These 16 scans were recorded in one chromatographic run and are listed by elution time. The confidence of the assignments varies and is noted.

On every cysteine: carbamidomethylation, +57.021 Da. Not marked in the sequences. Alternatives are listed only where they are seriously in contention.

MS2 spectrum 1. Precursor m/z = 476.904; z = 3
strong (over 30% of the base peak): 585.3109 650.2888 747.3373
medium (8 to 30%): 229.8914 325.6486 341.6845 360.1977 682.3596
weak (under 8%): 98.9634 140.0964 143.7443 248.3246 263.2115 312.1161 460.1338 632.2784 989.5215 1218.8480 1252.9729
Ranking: {"TRYNDPPPQGAGR": "90%"}
Calculated monoisotopic mass: 1427.6906 Da
Protein: Microneme protein MIC2 (TGGT1_201780, A0A125YK19)
Neutral mass: 1427.690 Da
Residues whose order the peaks leave open: T1-D5, P8-Q9, G10-R13
Marked peaks: {"y6": 585.3109, "b5": 650.2888, "b6": 747.3373, "y7++": 341.6845, "y4": 360.1977, "y7": 682.3596, "b5++": 325.6486, "b5-H2O": 632.2784}

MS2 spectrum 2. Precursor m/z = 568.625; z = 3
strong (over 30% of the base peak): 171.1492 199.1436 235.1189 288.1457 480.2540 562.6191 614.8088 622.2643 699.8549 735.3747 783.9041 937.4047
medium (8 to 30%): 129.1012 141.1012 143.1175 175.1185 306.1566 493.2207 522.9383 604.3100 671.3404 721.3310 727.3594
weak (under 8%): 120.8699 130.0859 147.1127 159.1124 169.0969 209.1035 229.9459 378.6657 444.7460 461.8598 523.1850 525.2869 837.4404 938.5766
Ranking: {"HPAGLGPDAQRPGSTSR": "99%"}
Calculated monoisotopic mass: 1702.8499 Da
Protein: C3H1-type domain-containing protein (TGGT1_306400, S7UHB0)
Neutral mass: 1702.853 Da
Residues whose order the peaks leave open: G4-L5, G6-D8, A9-R11, P12-S14, T15-S16
Marked peaks: {"prec-H2O+++": 562.6191, "y15++": 735.3747, "y14++": 699.8549, "y16++": 783.9041, "b2": 235.1189, "y9++": 480.2540, "b3-H2O": 288.1457, "y12++": 614.8088, "y16+++": 522.9383, "y6": 604.3100, "b8-H2O": 727.3594, "y1": 175.1185, "PA-CO internal": 141.1012, "b14++": 671.3404, "b3": 306.1566, "PA internal": 169.0969}

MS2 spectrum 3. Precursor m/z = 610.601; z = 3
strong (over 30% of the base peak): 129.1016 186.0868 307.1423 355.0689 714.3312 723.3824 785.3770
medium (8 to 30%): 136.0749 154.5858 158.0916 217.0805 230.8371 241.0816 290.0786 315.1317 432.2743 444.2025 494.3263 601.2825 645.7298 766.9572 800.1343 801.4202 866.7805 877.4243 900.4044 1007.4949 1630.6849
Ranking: {"NAECVENLDAGGGVHCK": "90%"}
Calculated monoisotopic mass: 1828.7832 Da
Neutral mass: 1828.781 Da
Residues whose order the peaks leave open: N1-A2, C4-L8, G11-V14, C16-K17
Marked peaks: {"y1-H2O": 129.1016, "y7": 714.3312, "y8": 785.3770, "b2": 186.0868, "y2": 307.1423, "y9": 900.4044, "a2": 158.0916, "b3": 315.1317, "y3": 444.2025}

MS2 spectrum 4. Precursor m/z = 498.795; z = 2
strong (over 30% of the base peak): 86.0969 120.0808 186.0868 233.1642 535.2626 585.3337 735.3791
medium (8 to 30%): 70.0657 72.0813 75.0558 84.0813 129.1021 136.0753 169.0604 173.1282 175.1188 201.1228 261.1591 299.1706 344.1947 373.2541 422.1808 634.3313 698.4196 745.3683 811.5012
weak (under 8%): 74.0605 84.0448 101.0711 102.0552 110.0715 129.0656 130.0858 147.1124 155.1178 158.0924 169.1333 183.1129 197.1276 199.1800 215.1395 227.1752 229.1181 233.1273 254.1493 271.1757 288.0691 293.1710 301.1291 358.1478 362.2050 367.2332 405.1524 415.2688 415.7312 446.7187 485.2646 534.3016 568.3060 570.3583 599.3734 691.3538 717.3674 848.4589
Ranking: {"GQLLPDVVR": "99%"}
Calculated monoisotopic mass: 995.5764 Da
Protein: Transmembrane protein (TGGT1_226380, S7W5P1)
Neutral mass: 995.575 Da
Residues whose order the peaks leave open: G1-Q2, P5-D6
Marked peaks: {"Imm-L/I": 86.0969, "b2": 186.0868, "y5": 585.3337, "Imm-V": 72.0813, "Imm-P": 70.0657, "b3": 299.1706, "y7": 811.5012, "b2-NH3": 169.0604, "y1": 175.1188, "y6": 698.4196, "y3": 373.2541, "Imm-Q-NH3": 84.0448, "y5++": 293.1710, "a2": 158.0924, "Imm-Q": 101.0711, "y5-NH3": 568.3060, "a3": 271.1757}

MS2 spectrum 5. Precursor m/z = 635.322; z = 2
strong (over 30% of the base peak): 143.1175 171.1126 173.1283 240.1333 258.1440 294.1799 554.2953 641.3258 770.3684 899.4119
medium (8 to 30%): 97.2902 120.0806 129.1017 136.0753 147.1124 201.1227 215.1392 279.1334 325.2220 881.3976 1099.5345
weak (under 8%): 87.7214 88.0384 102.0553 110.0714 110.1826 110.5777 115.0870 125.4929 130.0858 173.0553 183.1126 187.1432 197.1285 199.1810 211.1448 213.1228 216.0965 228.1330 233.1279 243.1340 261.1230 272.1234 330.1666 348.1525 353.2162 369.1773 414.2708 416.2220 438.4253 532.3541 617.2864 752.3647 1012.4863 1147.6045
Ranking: {"GLSIEESPYFK": "99%"}
Calculated monoisotopic mass: 1268.6289 Da
Protein: Hexose transporter 1 (GT1, Q8MUM2)
Neutral mass: 1268.629 Da
Residues whose order the peaks leave open: G1-L2, P8-Y9
Marked peaks: {"a2": 143.1175, "LS-CO internal": 173.1283, "y7": 899.4119, "y4": 554.2953, "b2": 171.1126, "y5": 641.3258, "b3-H2O": 240.1333, "b3": 258.1440, "y6": 770.3684, "y2": 294.1799, "y9": 1099.5345, "LS internal": 201.1227, "y7-H2O": 881.3976, "y1-H2O": 129.1017, "y1": 147.1124, "Imm-F": 120.0806, "Imm-Y": 136.0753, "IE-CO internal": 215.1392, "y8": 1012.4863, "y1-NH3": 130.0858, "PY internal": 261.1230, "b4-H2O": 353.2162, "SPY internal": 348.1525, "y6-H2O": 752.3647, "SIE internal": 330.1666, "PY-CO internal": 233.1279, "LS-H2O internal": 183.1126, "Imm-E": 102.0553, "IE internal": 243.1340}

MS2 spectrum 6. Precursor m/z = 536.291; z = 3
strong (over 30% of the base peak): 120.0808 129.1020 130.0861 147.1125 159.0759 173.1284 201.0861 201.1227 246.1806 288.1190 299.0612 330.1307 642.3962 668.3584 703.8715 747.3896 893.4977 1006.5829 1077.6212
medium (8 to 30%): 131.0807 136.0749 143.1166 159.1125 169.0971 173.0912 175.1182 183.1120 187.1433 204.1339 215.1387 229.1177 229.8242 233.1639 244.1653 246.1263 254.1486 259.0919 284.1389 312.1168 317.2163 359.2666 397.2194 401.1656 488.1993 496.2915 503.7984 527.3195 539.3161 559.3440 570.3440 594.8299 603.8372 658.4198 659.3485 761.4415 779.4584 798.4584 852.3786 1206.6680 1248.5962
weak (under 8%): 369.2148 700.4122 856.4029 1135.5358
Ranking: {"ISAEEALNHPWIVK": "99%"}
Calculated monoisotopic mass: 1605.8515 Da
Protein: Calcium-dependent protein kinase 1 (TGGT1_305860, A0A125YQG3)
Neutral mass: 1605.851 Da
Residues whose order the peaks leave open: P10-W11
Marked peaks: {"y5": 642.3962, "a2": 173.1284, "y1": 147.1125, "y1-H2O": 129.1020, "y13++": 747.3896, "SA internal": 159.0759, "y2": 246.1806, "b2": 201.1227, "y7": 893.4977, "AE internal": 201.0861, "y1-NH3": 130.0861, "y8": 1006.5829, "y9": 1077.6212, "AEE internal": 330.1307, "y11++": 668.3584, "y12++": 703.8715, "SAE internal": 288.1190, "b2-H2O": 183.1120, "AE-CO internal": 173.0912, "SA-CO internal": 131.0807, "y10++": 603.8372, "a3": 244.1653, "y6": 779.4584, "PW internal": 284.1389, "EE internal": 259.0919, "y3": 359.2666, "b11": 1248.5962, "y9++": 539.3161, "b3-H2O": 254.1486, "y10": 1206.6680, "AEE-H2O internal": 312.1168, "y10-H2O++": 594.8299, "AEEA internal": 401.1656, "y8++": 503.7984, "y11-H2O++": 659.3485, "PWIV internal": 496.2915}

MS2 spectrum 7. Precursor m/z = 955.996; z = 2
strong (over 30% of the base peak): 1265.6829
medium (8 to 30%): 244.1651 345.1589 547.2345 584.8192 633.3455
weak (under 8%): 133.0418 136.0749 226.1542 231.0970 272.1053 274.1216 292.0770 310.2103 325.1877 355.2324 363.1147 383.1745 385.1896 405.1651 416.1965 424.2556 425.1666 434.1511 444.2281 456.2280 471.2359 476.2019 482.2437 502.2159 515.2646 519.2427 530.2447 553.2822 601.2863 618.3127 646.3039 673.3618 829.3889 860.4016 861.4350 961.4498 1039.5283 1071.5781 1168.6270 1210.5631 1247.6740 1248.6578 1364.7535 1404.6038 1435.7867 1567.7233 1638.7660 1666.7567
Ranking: {"AMCLAVPPPISTQEAVAR": "90%"}
Calculated monoisotopic mass: 1909.9754 Da
Protein: Pyruvate kinase (TGGT1_256760, A0A125YPV3)
Neutral mass: 1909.977 Da
Residues whose order the peaks leave open: A1-C3, P9-I10, S11-T12, Q13-R18
Marked peaks: {"y12": 1265.6829, "y12++": 633.3455, "y11++": 584.8192, "b5": 547.2345, "CLA internal": 345.1589, "b3": 363.1147, "y10": 1071.5781, "y13": 1364.7535, "y11": 1168.6270, "b4": 476.2019, "y14": 1435.7867, "y12-NH3": 1248.6578, "a5": 519.2427, "CL internal": 274.1216, "y8": 861.4350, "b6": 646.3039, "a6": 618.3127, "CLAV internal": 444.2281, "Imm-C(cam)": 133.0418, "MC internal": 292.0770, "MCL internal": 405.1651, "y12-H2O": 1247.6740, "y6": 673.3618}

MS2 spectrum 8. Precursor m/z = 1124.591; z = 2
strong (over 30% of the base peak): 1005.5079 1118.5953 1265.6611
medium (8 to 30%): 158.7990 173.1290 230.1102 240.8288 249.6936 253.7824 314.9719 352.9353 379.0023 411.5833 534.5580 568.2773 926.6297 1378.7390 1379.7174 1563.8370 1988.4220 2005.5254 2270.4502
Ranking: {"VATVDAGANALFIGGGGLNGQFAK": "60%", "none of these": "40%"}
Neutral mass: 2247.167 Da
Marked peaks: {"y11": 1005.5079, "y13": 1265.6611, "y12": 1118.5953, "y14": 1378.7390, "y16": 1563.8370}

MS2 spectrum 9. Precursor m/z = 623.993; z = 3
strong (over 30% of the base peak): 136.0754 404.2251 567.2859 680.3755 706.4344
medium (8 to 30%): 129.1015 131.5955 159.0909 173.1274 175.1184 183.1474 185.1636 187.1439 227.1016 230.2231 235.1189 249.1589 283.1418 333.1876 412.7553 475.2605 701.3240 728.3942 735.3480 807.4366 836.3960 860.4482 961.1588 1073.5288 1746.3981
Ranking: {"KELVEEFDTVLYATGR": "90%"}
Calculated monoisotopic mass: 1868.9520 Da
Protein: Thioredoxin reductase (TGGT1_309730, S7W164)
Neutral mass: 1868.957 Da
Residues whose order the peaks leave open: K1-E6, F7-V10, T14-G15
Marked peaks: {"y5": 567.2859, "Imm-Y": 136.0754, "y6": 680.3755, "y4": 404.2251, "y1": 175.1184, "b9-H2O": 1073.5288, "y3": 333.1876, "b6": 728.3942}

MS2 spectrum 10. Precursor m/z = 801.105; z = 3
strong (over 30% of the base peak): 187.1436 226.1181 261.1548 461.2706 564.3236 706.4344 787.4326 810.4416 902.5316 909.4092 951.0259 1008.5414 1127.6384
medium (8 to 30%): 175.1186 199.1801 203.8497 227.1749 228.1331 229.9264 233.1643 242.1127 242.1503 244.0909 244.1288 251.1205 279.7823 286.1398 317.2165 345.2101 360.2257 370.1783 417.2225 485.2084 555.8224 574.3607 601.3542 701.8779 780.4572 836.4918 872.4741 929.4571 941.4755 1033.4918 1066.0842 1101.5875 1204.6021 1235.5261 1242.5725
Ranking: {"ILQDAVFLATDSPQTGGILTVNK": "90%"}
Calculated monoisotopic mass: 2400.2900 Da
Protein: Clathrin heavy chain (TGGT1_290950, A0A125YSB0)
Neutral mass: 2400.293 Da
Residues whose order the peaks leave open: Q3-F7, L8-S12, P13-Q14, T15-L19, N22-K23
Marked peaks: {"y2": 261.1548, "y9": 902.5316, "y4": 461.2706, "y11": 1127.6384, "y11++": 564.3236, "b7": 787.4326, "a2": 199.1801, "DAV internal": 286.1398, "y3": 360.2257, "y2-NH3": 244.1288, "b2": 227.1749, "GGI internal": 228.1331}

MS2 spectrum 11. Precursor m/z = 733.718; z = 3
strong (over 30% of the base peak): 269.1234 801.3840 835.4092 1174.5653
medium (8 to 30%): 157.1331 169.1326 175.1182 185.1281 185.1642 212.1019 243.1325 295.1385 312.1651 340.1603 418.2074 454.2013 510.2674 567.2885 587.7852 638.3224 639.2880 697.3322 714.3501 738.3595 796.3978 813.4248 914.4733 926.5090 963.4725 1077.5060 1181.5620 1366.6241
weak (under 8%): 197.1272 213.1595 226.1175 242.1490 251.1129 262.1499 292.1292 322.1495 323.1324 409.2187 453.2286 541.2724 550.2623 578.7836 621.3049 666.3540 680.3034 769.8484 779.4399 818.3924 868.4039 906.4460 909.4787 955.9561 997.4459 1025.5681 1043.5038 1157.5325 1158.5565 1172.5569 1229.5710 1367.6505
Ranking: {"LVPQNNLFVPNGAPVGEMFR": "99%"}
Calculated monoisotopic mass: 2198.1306 Da
Protein: Uncharacterized protein (TGGT1_221470, S7UKF9)
Neutral mass: 2198.132 Da
Residues whose order the peaks leave open: L1-V2, P3-N6, G16-E17, M18-F19
Marked peaks: {"y7": 835.4092, "y11": 1174.5653, "PNG internal": 269.1234, "PQN internal": 340.1603, "y5": 639.2880, "PQNNL internal": 567.2885, "PN internal": 212.1019, "y9": 963.4725, "PQNN internal": 454.2013, "y7++": 418.2074, "a2": 185.1642, "y11++": 587.7852, "y6": 738.3595, "y10": 1077.5060, "PQNNLF internal": 714.3501, "y1": 175.1182, "VP-CO internal": 169.1326, "b8": 926.5090, "y8": 906.4460, "VP internal": 197.1272, "y11-NH3": 1157.5325, "y3": 453.2286, "b7": 779.4399, "b8-NH3": 909.4787, "b2": 213.1595, "PQ internal": 226.1175, "y11-H2O++": 578.7836, "y7-NH3": 818.3924, "b6": 666.3540, "b9": 1025.5681}

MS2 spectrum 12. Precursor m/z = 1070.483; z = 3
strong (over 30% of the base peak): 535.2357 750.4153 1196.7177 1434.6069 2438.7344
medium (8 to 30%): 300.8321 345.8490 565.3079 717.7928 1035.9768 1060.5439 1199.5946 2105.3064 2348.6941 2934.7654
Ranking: {"HDIGTLLYFEQCGVAAPVCEGDLEPCMK": "60%", "none of these": "40%"}
Neutral mass: 3208.427 Da
Marked peaks: {"y4": 535.2357, "y12": 1434.6069, "b7": 750.4153, "b9": 1060.5439}

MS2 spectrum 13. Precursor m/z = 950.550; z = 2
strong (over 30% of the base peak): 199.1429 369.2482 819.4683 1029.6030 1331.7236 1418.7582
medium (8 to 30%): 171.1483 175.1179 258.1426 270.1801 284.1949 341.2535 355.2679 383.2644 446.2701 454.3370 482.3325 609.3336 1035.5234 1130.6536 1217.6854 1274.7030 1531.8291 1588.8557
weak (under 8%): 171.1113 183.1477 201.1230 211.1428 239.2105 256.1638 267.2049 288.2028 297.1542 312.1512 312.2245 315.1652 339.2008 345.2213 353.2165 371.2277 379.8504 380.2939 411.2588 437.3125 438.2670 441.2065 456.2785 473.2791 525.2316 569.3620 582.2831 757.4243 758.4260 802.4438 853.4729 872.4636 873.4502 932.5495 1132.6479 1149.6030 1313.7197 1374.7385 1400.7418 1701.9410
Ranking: {"VVIGLSGGSTPLPIYSALR": "99%"}
Calculated monoisotopic mass: 1899.0829 Da
Protein: Glucose-6-phosphate 1-dehydrogenase (TGGT1_278830, S7UZN8)
Neutral mass: 1899.085 Da
Residues whose order the peaks leave open: P13-I14, S16-A17
Marked peaks: {"y9": 1029.6030, "y14": 1418.7582, "y7": 819.4683, "y13": 1331.7236, "b2": 199.1429, "b4": 369.2482, "y10": 1130.6536, "y12": 1274.7030, "y16": 1588.8557, "a2": 171.1483, "VIG internal": 270.1801, "y11": 1217.6854, "VIGL internal": 383.2644, "y4": 446.2701, "y5": 609.3336, "IGL internal": 284.1949, "y1": 175.1179, "a5": 454.3370, "a4": 341.2535, "y15": 1531.8291, "b5": 482.3325, "GLS internal": 258.1426, "y14-H2O": 1400.7418, "y17": 1701.9410, "y8": 932.5495, "IG internal": 171.1113, "y15-H2O++": 757.4243, "b10-H2O": 853.4729, "PL-CO internal": 183.1477, "b3": 312.2245, "GLSG internal": 315.1652, "b6": 569.3620, "y2": 288.2028, "IGLS internal": 371.2277, "PL internal": 211.1428, "y13-H2O": 1313.7197, "LS internal": 201.1230, "y7-NH3": 802.4438}

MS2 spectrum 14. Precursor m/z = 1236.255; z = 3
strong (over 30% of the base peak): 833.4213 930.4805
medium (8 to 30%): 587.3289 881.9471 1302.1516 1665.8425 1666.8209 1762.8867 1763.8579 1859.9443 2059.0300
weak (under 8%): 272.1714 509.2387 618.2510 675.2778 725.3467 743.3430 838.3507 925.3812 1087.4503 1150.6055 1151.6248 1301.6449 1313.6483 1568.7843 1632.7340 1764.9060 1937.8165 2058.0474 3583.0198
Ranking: {"QQSQYGYSYPGTTSTPTPPPPASYGYPVFPAFPR": "90%"}
Calculated monoisotopic mass: 3705.7416 Da
Protein: Dense granule protein 4 (GRA4, Q27002)
Neutral mass: 3705.743 Da
Residues whose order the peaks leave open: Q1-Y9, P10-T15, P16-T17, P21-S23, G25-F29, P30-F32, P33-R34
Marked peaks: {"y17++": 930.4805, "y15++": 833.4213, "y16++": 881.9471, "y5": 587.3289, "y15": 1665.8425, "y17": 1859.9443, "y16": 1762.8867, "y10": 1150.6055, "y11": 1313.6483, "y2": 272.1714, "y14": 1568.7843, "y19": 2058.0474, "b6-NH3": 675.2778, "b5-NH3": 618.2510, "y25++": 1301.6449, "b9-H2O": 1087.4503, "b8-NH3": 925.3812}

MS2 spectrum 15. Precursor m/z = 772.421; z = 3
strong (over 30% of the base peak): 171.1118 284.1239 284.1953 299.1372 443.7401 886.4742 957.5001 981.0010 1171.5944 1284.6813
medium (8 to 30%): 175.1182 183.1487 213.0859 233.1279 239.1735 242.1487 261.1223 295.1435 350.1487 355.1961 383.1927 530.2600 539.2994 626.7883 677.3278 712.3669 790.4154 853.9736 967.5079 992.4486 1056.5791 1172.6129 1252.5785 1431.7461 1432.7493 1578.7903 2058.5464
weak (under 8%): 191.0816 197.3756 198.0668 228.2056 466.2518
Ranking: {"GLLAPDAVFFLDVAPQETQKR": "99%"}
Calculated monoisotopic mass: 2314.2321 Da
Protein: dTMP kinase (TGGT1_306970, A0A125YT90)
Neutral mass: 2314.241 Da
Residues whose order the peaks leave open: G1-L2, P5-V8, P15-K20
Marked peaks: {"b3": 284.1953, "y7": 886.4742, "y10": 1171.5944, "y8": 957.5001, "APD internal": 284.1239, "y17++": 981.0010, "b2": 171.1118, "y11": 1284.6813, "y7++": 443.7401, "PDAV internal": 383.1927, "y13": 1578.7903, "y12 iso1": 1432.7493, "y12": 1431.7461, "PD internal": 213.0859, "y9": 1056.5791, "PDAVFF internal": 677.3278, "PDAVF internal": 530.2600, "FF internal": 295.1435, "y1": 175.1182}

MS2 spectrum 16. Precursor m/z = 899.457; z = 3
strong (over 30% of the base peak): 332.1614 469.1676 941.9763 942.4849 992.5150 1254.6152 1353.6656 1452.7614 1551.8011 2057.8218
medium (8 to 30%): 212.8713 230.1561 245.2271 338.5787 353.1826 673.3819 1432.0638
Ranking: {"EDGNALLTPYAVVVDVAHNETAIER": "90%"}
Calculated monoisotopic mass: 2695.3453 Da
Protein: Bifunctional protein FolC subfamily protein (TGGT1_271350, S7WCZ6)
Neutral mass: 2695.349 Da
Residues whose order the peaks leave open: E1-L7, P9-A11, D15-R25
Marked peaks: {"b5-H2O": 469.1676, "y17++ iso1": 942.4849, "y12": 1353.6656, "y13": 1452.7614, "y14": 1551.8011, "y17++": 941.9763, "y18++": 992.5150, "PYA internal": 332.1614, "y11": 1254.6152}

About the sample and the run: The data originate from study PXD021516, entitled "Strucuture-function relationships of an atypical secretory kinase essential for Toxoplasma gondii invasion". The specimen is from Toxoplasma gondii GT1. Enzymatic digestion was performed using trypsin. Instrument of acquisition: Q Exactive Plus.